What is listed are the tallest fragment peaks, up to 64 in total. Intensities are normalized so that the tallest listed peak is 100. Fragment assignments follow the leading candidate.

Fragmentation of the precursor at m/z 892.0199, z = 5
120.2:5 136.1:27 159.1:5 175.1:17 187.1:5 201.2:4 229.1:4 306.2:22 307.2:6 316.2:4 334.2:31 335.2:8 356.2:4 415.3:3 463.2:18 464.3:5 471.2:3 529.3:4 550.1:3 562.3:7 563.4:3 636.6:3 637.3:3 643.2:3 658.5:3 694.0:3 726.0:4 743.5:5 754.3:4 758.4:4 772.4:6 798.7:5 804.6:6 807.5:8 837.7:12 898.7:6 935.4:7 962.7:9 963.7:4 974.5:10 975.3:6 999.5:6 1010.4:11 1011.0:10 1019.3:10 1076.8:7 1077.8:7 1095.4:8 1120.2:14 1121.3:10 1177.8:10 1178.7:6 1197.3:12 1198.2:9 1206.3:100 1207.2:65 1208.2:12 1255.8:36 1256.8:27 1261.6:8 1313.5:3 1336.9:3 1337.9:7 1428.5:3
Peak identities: 529.3: y5+, 658.5: y6+, 772.4: y7+, 935.4: y8+, 898.7: y15++, 962.7: y16++, 1019.3: y17++, 1076.8: y18++, 1120.2: y19++, 1177.8: y20++, 1206.3: y21++, 804.6: y21+++, 1255.8: y22++, 837.7: y22+++, 1010.4: y27+++, 334.2: b2+, 463.2: b3+, 562.3: b4+, 1313.5: b11+, 1428.5: b12+, 316.2: b2-H2O+, 306.2: a2+, 1197.3: y21-H2O++ or y10+, 136.1: Imm-Y, 159.1: Imm-W, 464.3: b3+ isotope, 563.4: b4+ isotope
Top candidate: FWEVISDEHGIDPSGNYVGDSDLQLERISVYYNEASSHK [very high]
Mods: none | Molecular formula: C197H287N51O68 | Calculated monoisotopic mass: 4455.0568 Da | Explained intensity: 56% | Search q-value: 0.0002 | Protein: Tubulin beta-3 chain (Tubb3, Q9ERD7) | Location: 20-58 | Neutral mass: 4455.063 Da | Residues the ladder does not order: F1-W2, I5-I11, P13-Y17, L25-Y31, A35-K39

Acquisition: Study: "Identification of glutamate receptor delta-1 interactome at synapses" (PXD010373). The sample comes from Mus musculus. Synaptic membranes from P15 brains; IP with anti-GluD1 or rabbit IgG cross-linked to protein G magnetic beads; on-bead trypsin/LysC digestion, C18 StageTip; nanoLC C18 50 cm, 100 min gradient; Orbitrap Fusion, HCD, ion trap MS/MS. Conditions of this sample: strain: Swiss; material: brain synaptic membrane fraction; time: postnatal day 15; extract: immunoprecipitation, on-bead tryptic digest. The digest was prepared with trypsin. Setup: Orbitrap Fusion Lumos, HCD. Expect fragment mass errors of up to 0.5 m/z.